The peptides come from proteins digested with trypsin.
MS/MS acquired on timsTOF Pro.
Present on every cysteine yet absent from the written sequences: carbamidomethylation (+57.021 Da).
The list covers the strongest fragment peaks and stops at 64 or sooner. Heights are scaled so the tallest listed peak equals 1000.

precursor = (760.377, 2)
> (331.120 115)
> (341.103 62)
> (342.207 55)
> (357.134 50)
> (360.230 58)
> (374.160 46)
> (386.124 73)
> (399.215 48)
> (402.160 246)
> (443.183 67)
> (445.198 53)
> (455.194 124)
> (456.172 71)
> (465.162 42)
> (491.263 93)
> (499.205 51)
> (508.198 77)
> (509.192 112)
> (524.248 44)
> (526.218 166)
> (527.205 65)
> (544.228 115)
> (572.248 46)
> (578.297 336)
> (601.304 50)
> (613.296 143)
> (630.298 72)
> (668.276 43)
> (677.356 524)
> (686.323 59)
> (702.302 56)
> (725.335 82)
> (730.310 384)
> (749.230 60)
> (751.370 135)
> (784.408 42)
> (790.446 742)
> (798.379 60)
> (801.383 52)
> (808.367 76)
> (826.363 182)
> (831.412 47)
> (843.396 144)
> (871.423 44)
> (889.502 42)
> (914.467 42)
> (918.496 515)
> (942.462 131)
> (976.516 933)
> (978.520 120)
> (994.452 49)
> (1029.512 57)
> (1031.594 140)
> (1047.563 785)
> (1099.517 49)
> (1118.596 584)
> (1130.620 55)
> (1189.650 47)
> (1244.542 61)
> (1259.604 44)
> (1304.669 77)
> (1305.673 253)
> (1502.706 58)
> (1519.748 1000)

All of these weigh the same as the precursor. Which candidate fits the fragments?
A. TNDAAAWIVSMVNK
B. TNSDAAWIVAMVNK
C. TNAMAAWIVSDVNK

TNDAAAWIVSMVNK, labeled A. Matching b and y ions: 18 for A, 5 for B and 3 for C.

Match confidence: 99%
Peaks accounted for:
ion	m/z
prec	1519.75
y8	976.52
y9	1047.56
y7	790.45
y10	1118.60
y6	677.36
b7	730.31
y5	578.30
b4	402.16
b8-NH3	826.36
b6-H2O	526.22
b8	843.40
prec-H2O 2+	751.37
b9	942.46
b5-H2O	455.19
b6	544.23
b3	331.12
y4	491.26
y12	1304.67
b5-NH3	456.17
b6-NH3	527.21
y3	360.23
b10	1029.51
y11	1189.65
b12	1259.60
a9	914.47